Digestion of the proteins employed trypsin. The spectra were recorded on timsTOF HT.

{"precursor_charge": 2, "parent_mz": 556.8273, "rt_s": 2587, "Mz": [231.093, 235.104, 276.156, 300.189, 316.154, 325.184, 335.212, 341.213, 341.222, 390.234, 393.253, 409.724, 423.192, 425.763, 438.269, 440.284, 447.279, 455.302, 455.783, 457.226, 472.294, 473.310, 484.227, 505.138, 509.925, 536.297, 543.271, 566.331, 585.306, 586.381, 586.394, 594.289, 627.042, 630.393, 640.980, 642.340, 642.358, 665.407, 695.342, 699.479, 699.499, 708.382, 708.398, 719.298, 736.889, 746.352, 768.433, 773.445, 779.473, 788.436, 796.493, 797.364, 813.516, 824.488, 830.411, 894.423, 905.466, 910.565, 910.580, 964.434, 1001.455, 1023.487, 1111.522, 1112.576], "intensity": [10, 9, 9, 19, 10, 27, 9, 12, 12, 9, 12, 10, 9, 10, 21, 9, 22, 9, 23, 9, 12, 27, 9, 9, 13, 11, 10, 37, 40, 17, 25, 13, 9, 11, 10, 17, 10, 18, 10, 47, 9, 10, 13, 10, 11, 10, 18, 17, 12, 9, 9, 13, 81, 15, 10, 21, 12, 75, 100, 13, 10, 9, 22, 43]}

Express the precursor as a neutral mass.
The expression (m/z − 1.00728) × 2 evaluates to 1111.640 Da.

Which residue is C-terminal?
Lysine [K].

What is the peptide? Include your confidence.
- AMPNIIQVVK: 99%

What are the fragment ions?
813.516 is y7; 910.565 is y8; 699.479 is y6; 566.331 is PNIIQ internal; 325.184 is PNI internal; 473.310 is y4; 586.394 is y5; 455.783 is y8++; 447.279 is y8-NH3++; 438.269 is PNII internal; 796.493 is y7-NH3; 440.284 is IQVV internal